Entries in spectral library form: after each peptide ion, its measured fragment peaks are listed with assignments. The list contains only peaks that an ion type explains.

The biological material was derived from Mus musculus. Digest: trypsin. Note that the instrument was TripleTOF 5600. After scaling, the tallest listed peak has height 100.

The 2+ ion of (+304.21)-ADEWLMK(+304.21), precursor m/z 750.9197
• 305.209/10 = intact tag
• 376.246/17 = b1
• 451.314/18 = y1
• 491.275/35 = b2
• 582.350/8 = y2
• 620.315/16 = b3
• 695.436/6 = y3
• 806.391/14 = b4
• 881.519/5 = y4
• 919.484/8 = b5
• 1010.561/9 = y5
• 1050.524/7 = b6
• 1125.576/6 = y6
• 1500.824/100 = prec
Est. probability: 99%

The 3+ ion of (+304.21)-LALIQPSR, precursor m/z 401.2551
• 175.119/28 = y1
• 185.091/9 = internal PS
• 245.124/9 = y2-NH3
• 262.149/7 = y2
• 305.209/13 = intact tag
• 342.170/6 = y3-NH3
• 359.203/40 = y3
• 390.299/19 = a1
• 418.292/64 = b1
• 469.245/8 = y4-H2O
• 470.237/16 = y4-NH3
• 487.258/12 = y4
• 489.327/100 = b2
• 600.346/20 = y5
• 602.409/36 = b3
Est. probability: 99%

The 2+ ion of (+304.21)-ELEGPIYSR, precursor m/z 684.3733
• 136.076/4 = imm(Y)
• 158.089/6 = y1-NH3
• 175.118/11 = y1
• 408.186/5 = y3-NH3
• 434.248/11 = b1
• 547.337/6 = b2
• 635.352/5 = y5
• 676.369/8 = b3
• 692.369/19 = y6
• 733.393/4 = b4
• 821.428/8 = y7
• 934.487/6 = y8
• 1367.737/100 = prec
Est. probability: 99%

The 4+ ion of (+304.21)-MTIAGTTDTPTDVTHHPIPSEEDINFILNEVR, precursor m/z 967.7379
• 110.070/37 = imm(H)
• 175.120/33 = y1
• 185.090/35 = internal PS
• 217.080/31 = internal TD
• 274.189/52 = y2
• 305.213/23 = intact tag
• 314.134/56 = internal DTP
• 436.250/77 = b1
• 443.178/25 = internal PSEE
• 517.269/40 = y4
• 519.284/58 = b2-H2O
• 537.296/88 = b2
• 558.203/66 = internal PSEED
• 622.385/39 = a3
• 630.357/100 = y5
• 632.374/27 = b3-H2O
• 650.390/87 = b3
• 721.416/81 = b4
• 743.439/83 = y6
• 778.430/39 = b5
• 861.487/27 = b6-H2O
• 890.497/33 = y7
• 1004.546/69 = y8
• 1095.579/52 = b8
• 1117.634/52 = y9
• 1196.599/51 = b9
• 1232.662/44 = y10
• 1336.675/34 = y23++
• 1361.703/31 = y11
• 2194.096/63 = b18
Est. probability: 99%

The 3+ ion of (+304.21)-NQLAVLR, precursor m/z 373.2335
• 158.092/17 = y1-NH3
• 175.118/61 = y1
• 271.178/28 = y2-NH3
• 288.207/20 = y2
• 387.272/33 = y3
• 419.251/65 = b1
• 458.309/100 = y4
• 519.312/13 = a2
• 530.282/30 = b2-NH3
• 547.319/27 = b2
• 571.398/18 = y5
Est. probability: 99%